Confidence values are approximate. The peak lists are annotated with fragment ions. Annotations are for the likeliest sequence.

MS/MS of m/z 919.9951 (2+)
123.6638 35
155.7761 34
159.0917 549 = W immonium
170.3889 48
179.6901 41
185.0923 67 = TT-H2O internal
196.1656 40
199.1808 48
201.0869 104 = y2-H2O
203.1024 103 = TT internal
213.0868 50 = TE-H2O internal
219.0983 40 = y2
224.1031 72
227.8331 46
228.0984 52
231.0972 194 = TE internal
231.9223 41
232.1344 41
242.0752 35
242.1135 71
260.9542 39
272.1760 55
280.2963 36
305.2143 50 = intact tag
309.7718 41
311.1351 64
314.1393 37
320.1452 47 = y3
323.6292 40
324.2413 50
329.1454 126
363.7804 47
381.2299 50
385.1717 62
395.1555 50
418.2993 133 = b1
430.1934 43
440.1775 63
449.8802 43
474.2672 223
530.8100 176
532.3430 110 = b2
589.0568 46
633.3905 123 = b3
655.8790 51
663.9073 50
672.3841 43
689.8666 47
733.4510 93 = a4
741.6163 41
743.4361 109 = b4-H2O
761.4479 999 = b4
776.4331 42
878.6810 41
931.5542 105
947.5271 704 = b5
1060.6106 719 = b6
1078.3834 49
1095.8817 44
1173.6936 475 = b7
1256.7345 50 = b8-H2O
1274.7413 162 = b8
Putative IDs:
1. [+304.2071]-INTQWLLTSGTTEA (prob. 99%)
Intensity explained: 67%
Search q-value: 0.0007
Source protein: Streptavidin (P22629)
Organism: Streptomyces avidinii
Precursor neutral mass: 1837.976 Da

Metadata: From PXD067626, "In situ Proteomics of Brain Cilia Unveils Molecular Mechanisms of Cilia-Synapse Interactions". The sample comes from Mus musculus. Recorded for this sample: extract: streptavidin-enriched biotinylated proteins; fraction: fraction 8. Peptides were produced with trypsin as the protease. Fragmentation used: HCD.